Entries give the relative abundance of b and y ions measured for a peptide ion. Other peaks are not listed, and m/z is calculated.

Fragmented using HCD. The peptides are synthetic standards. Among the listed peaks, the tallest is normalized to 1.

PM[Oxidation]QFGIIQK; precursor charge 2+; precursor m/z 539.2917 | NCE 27
147.11/0.840 y1
245.10/1.000 b2
275.17/0.400 y2
373.15/0.307 b3
388.26/0.406 y3
490.77/0.398 y8²⁺
558.36/0.359 y5
577.24/0.208 b5
690.33/0.744 b6
705.43/0.377 y6
803.41/0.504 b7
833.49/0.796 y7
931.47/0.273 b8
980.52/0.230 y8

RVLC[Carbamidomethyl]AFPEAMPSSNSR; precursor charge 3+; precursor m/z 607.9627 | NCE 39
175.12/0.348 y1
232.12/0.051 y4²⁺
256.18/0.056 b2
262.15/0.038 y2
265.15/0.036 b4²⁺
324.16/0.142 y6²⁺
369.26/0.052 b3
463.23/0.101 y4
529.29/0.107 b4
550.26/0.274 y5
600.33/0.444 b5
647.30/1.000 y12²⁺
647.31/1.000 y6
747.40/0.526 b6
778.35/0.173 y7
849.39/0.175 y8
973.49/0.343 b8
978.43/0.061 y9
1044.53/0.138 b9
1075.48/0.117 y10

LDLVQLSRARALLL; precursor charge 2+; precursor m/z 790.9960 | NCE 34
132.10/0.009 y1
229.12/0.076 b2
245.19/0.050 y2
342.20/0.172 b3
441.27/0.046 b4
450.29/0.007 y8²⁺
506.83/0.017 y9²⁺
569.33/0.027 b5
570.86/0.022 y10²⁺
576.85/0.089 b10²⁺
585.41/0.015 y5
612.36/0.022 b11²⁺
620.40/0.119 y11²⁺
656.45/0.036 y6
668.91/0.051 b12²⁺
676.94/1.000 y12²⁺
682.41/0.016 b6
725.45/0.089 b13²⁺
734.45/0.589 y13²⁺
899.58/0.012 y8
925.55/0.018 b8
1012.66/0.007 y9
1140.72/0.012 y10

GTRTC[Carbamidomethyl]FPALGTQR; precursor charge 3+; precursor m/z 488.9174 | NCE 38
158.09/0.087 b3²⁺
159.08/0.039 b2
175.12/0.415 y1
288.63/0.030 b5²⁺
303.18/0.072 y2
315.18/0.086 b3
362.17/0.048 b6²⁺
371.71/0.061 y7²⁺
404.23/0.104 y3
410.69/0.060 b7²⁺
416.23/0.074 b4
446.21/0.014 b8²⁺
461.25/1.000 y4
574.33/0.940 y5
576.26/0.381 b5
645.37/0.578 y6
653.84/0.010 y11²⁺
704.36/0.021 y12²⁺
723.32/0.414 b6
742.42/0.583 y7
820.38/0.013 b7
891.41/0.214 b8

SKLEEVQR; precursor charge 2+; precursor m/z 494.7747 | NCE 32
175.12/0.103 y1
216.13/0.321 b2
303.18/0.033 y2
329.22/0.107 b3
402.25/0.101 y3
451.26/0.132 y7²⁺
458.26/0.023 b4
531.29/0.183 y4
660.33/0.503 y5
773.42/1.000 y6

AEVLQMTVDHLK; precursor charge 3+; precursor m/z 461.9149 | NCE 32
147.11/0.119 y1
201.09/1.000 b2
260.20/0.136 y2
300.16/0.323 b3
306.18/0.016 y5²⁺
356.70/0.050 y6²⁺
397.26/0.363 y3
413.24/0.090 b4
422.22/0.028 y7²⁺
486.25/0.039 y8²⁺
512.28/0.329 y4
541.30/0.036 b5
542.79/0.050 y9²⁺
592.33/0.019 y10²⁺
611.35/0.300 y5
672.34/0.014 b6
712.40/0.597 y6
843.44/0.744 y7
971.50/0.216 y8
1084.58/0.071 y9

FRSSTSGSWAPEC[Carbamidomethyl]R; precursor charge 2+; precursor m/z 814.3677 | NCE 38
175.12/0.589 y1
304.18/0.355 b2
335.15/1.000 y2
561.24/0.495 y4
632.28/0.370 y5
962.41/0.435 y8
1067.49/0.620 b10
1237.53/0.414 y11
1293.59/0.294 b12
1324.56/0.739 y12

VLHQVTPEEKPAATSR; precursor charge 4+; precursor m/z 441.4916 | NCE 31
175.12/0.026 y1
213.16/0.022 b2
239.64/0.016 b4²⁺
262.15/0.021 y2
289.18/0.004 b5²⁺
301.67/0.086 y6²⁺
339.70/0.065 b6²⁺
350.22/0.113 b3
362.52/0.221 y10³⁺
363.20/0.090 y3
365.71/0.037 y7²⁺
430.24/0.032 y8²⁺
434.24/0.081 y4
478.28/0.223 b4
494.76/0.068 y9²⁺
505.27/0.082 y5
517.60/0.012 y14³⁺
543.28/0.520 y10²⁺
555.30/0.014 y15³⁺
577.35/0.159 b5
593.81/0.036 y11²⁺
602.33/1.000 y6
678.39/0.019 b6
730.42/0.119 y7
859.46/0.175 y8
988.51/0.067 y9

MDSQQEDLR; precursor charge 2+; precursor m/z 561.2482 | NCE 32
175.12/0.182 y1
247.07/0.541 b2
288.20/1.000 y2
334.11/0.092 b3
403.23/0.198 y3
532.27/0.365 y4
660.33/0.909 y5
788.39/0.271 y6
875.42/0.988 y7
990.45/0.857 y8

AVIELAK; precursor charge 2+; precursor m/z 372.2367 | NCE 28
147.11/0.117 y1
171.11/0.283 b2
218.15/0.138 y2
284.20/0.018 b3
287.18/0.073 y5²⁺
331.23/0.195 y3
460.28/0.207 y4
573.36/1.000 y5
672.43/0.086 y6